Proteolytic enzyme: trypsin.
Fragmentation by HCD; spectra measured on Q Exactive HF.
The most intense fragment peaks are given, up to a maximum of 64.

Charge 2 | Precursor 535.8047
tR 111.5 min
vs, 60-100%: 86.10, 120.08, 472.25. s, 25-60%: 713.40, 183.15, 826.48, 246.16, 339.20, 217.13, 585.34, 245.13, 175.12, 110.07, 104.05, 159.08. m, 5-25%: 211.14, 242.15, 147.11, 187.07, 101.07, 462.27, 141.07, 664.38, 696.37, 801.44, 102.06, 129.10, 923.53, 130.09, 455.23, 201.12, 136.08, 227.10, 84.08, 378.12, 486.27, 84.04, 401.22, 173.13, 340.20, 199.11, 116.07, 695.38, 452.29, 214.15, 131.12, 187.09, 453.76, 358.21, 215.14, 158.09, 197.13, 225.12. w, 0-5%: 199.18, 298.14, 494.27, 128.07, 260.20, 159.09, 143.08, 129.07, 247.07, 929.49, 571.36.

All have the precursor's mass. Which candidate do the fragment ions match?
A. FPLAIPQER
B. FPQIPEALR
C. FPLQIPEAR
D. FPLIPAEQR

Pick C, FPLQIPEAR.

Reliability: very strong
Annotation: 84.04 Imm-E-H2O | 86.10 Imm-L/I | 101.07 Imm-Q | 102.06 Imm-E | 120.08 Imm-F | 158.09 y1-NH3 | 175.12 y1 | 183.15 internal PL-CO | 199.11 internal PE-CO | 211.14 internal PL | 214.15 internal LQ-CO | 217.13 a2 | 227.10 internal PE | 242.15 internal LQ | 245.13 b2 | 246.16 y2 | 298.14 internal PEA | 339.20 internal PLQ | 340.20 b3-H2O | 358.21 b3 | 452.29 internal PLQI | 453.76 y8-NH3(2+) | 455.23 y4-NH3 | 462.27 y8(2+) | 472.25 y4 | 486.27 b4 | 585.34 y5 | 695.38 y6-H2O | 696.37 y6-NH3 | 713.40 y6 | 826.48 y7 | 923.53 y8